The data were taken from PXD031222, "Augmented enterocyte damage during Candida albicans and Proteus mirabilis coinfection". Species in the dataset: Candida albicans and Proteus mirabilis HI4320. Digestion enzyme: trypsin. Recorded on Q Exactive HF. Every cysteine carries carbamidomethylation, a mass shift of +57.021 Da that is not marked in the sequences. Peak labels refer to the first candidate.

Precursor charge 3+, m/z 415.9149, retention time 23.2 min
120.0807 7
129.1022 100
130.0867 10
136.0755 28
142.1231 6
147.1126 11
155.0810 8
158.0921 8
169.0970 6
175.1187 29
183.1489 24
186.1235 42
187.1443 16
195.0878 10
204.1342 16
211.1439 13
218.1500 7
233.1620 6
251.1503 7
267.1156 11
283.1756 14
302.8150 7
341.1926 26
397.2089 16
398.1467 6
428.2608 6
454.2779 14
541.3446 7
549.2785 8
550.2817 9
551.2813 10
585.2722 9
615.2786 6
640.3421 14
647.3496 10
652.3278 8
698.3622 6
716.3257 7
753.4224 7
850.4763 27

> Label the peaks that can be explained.
147.1126,y1
204.1342,y2
341.1926,y3
454.2779,y4
640.3421,y6
753.4224,y7
850.4763,y8
211.1439,b2
129.1022,y1-18
130.0867,y1-17
186.1235,y2-18
183.1489,a2
283.1756,int PGK
397.2089,int PLAD
647.3496,int PLADIH

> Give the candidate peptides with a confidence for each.
1) LPGKPLADIHGK (prob. 99%)

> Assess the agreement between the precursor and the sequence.
The theoretical value, m/z 415.9153, yields a relative error of -1.0 ppm.

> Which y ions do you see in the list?
y1, y2, y3, y4, y6, y7 and y8.

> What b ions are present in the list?
b2.

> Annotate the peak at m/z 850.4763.
At m/z 850.4763 the ion is y8, which denotes the last 8 residues (PLADIHGK), charge 1+.